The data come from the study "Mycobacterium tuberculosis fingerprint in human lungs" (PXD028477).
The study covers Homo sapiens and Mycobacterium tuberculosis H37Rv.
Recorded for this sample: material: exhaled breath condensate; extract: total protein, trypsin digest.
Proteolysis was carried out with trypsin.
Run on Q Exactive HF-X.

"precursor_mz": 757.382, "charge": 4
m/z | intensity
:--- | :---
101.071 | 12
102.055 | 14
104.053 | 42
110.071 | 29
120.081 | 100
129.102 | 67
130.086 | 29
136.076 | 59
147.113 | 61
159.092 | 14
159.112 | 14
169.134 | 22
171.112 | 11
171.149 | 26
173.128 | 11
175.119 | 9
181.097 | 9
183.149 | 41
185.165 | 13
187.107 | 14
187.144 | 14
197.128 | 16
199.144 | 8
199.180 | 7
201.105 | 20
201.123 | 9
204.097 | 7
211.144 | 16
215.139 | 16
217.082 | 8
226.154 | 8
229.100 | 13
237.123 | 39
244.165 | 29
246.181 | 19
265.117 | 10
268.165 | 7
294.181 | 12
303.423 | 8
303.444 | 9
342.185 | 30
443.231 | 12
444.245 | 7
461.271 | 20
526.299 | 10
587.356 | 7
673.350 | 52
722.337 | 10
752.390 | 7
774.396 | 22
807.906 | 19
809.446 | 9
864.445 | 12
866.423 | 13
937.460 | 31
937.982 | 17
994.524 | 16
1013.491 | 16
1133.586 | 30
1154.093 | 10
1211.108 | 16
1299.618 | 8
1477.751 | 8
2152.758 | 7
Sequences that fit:
- MPITYDNGFLFIHTDKPVYTPDQSVK (confidence 99%)
Calculated mass: 3025.4895 Da; Backbone bonds with an ion: 16 of 25; From protein: Complement C5 (C5, P01031); Organism: Homo sapiens; Measured neutral mass: 3025.499 Da; Residues whose order the peaks leave open: M1-P2, D6-F9, T14-K16, P17-V18, P21-D22, Q23-S24
Marked peaks: 147.113 y(1), 246.181 y(2), 461.271 y(4), 673.350 y(6), 774.396 y(7), 937.460 y(8), 1133.586 y(10), 1477.751 y(13), 807.906 y(14) 2+, 864.445 y(15) 2+, 937.982 y(16) 2+, 994.524 y(17) 2+, 1211.108 y(21) 2+, 229.100 b(2), 342.185 b(3), 443.231 b(4), 1299.618 b(11), 129.102 y(1)-H2O, 130.086 y(1)-NH3, 444.245 y(4)-NH3, 201.105 a(2), 159.112 SV-CO internal, 169.134 PV-CO internal, 183.149 PI-CO internal, 187.107 SV internal, 187.144 IT-CO internal, 197.128 PV internal, 211.144 PI internal, 215.139 IT internal, 217.082 TD internal, 226.154 KP internal, 237.123 TY-CO internal, 265.117 TY internal, 101.071 immonium Q, 104.053 immonium M, 110.071 immonium H, 120.081 immonium F, 136.076 immonium Y